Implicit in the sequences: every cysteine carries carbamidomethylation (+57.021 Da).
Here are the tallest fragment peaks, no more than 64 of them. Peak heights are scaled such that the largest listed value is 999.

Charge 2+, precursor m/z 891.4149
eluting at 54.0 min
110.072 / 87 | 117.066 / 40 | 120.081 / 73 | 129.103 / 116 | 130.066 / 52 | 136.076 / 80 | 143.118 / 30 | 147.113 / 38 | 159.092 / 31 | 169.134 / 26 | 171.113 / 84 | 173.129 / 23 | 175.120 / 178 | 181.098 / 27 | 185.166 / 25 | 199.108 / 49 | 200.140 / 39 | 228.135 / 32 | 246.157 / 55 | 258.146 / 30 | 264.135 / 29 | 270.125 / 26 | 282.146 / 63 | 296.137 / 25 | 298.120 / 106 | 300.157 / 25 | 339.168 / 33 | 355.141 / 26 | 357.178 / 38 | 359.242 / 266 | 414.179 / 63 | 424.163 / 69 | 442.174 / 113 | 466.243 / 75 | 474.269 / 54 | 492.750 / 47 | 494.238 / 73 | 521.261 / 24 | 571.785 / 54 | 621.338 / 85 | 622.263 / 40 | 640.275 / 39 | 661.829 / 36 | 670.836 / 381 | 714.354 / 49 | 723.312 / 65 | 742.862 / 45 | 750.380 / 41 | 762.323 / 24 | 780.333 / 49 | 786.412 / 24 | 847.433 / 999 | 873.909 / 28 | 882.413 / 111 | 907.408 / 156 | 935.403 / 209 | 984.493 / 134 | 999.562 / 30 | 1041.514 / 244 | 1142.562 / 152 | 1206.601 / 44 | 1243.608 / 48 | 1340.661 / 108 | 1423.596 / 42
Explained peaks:
110.07 imm. H
120.08 imm. F
159.09 imm. W
171.11 int. PT-CO
175.12 y1
181.10 int. PT-H2O
199.11 int. PT
246.16 y2
270.13 a2
282.15 int. PTT-H2O
296.14 int. TGH
298.12 b2
300.16 int. PTT
355.14 b3
357.18 int. PTTG
359.24 y3
414.18 a4
424.16 b4-H2O
442.17 b4
474.27 y4
492.75 y8 2+
494.24 int. PTTGH
521.26 y9 2+
571.79 y10 2+
621.34 y5
622.26 b6-H2O
640.28 b6
661.83 y12-H2O 2+
670.84 y12 2+
714.35 y13 2+
723.31 b7-H2O
742.86 y14 2+
750.38 y6
780.33 b8-H2O
847.43 y7
882.41 parent-H2O 2+
907.41 a9
935.40 b9
984.49 y8
1041.51 y9
1142.56 y10
1243.61 y11
1340.66 y12
1423.60 b13
Putative peptide: (-17.03)-QWGSPTTGHPEFDIAR - 99%
Modifications: cyclisation to pyroglutamate on the N-terminus | Molecular formula: C80H112N22O25 | Calculated mass: 1780.8169 Da | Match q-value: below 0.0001 | Order taken from the database: Q1-W2

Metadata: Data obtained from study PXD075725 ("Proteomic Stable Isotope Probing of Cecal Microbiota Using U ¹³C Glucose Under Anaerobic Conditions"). Proteins extracted from anaerobic cultures, FASP trypsin digestion (30 kDa filters), desalted; 1 µg peptides on XSelect CSH C18 nanoLC, 90 min gradient, Orbitrap Fusion DDA, HCD MS2 at 30,000 resolution, 5 m/z isolation window. Sample details: organism: mouse cecal microbiota; treatment: 100% U-13C glucose labelling; medium: deoxygenated M9 medium with 0.3 g/L sodium thioglycolate; setting: anaerobic incubation. The peptides result from digestion with trypsin. MS2 spectra: HCD, acquired on Orbitrap Fusion Lumos.